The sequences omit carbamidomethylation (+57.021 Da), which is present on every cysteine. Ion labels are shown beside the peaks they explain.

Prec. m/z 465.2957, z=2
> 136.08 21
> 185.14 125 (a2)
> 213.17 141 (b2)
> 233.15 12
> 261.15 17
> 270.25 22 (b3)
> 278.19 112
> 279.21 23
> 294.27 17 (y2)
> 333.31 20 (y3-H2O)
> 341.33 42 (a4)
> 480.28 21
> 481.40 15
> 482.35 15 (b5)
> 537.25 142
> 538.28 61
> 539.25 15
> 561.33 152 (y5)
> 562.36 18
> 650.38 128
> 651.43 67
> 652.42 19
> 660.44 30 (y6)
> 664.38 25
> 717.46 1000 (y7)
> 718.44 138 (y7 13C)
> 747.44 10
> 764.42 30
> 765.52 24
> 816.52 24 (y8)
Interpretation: LVGVLPGFK
Confidence: 99%
Modifications: none | Chemical formula: C46H76N10O10 | Theoretical neutral mass: 928.5746 Da | Explained intensity: 69% | Bond coverage: 6 of 8 | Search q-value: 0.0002 | Neutral mass: 928.577 Da | Order not fixed by the main ion series: P6-G7, F8-K9

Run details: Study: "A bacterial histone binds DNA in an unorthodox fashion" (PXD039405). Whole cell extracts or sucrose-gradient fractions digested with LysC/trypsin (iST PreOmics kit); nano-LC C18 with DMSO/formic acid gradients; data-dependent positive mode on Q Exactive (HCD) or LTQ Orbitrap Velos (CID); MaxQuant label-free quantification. Experimental condition: organism: Bdellovibrio bacteriovorus; material: cells; extract: sucrose gradient top fraction (soluble cytosolic proteins); method: LTQ Orbitrap Velos, CID, 120 min stepped gradient. The peptides come from proteins digested with trypsin. Precursors were fragmented using CID. Fragments were measured at unit resolution, so match them within 0.5 m/z.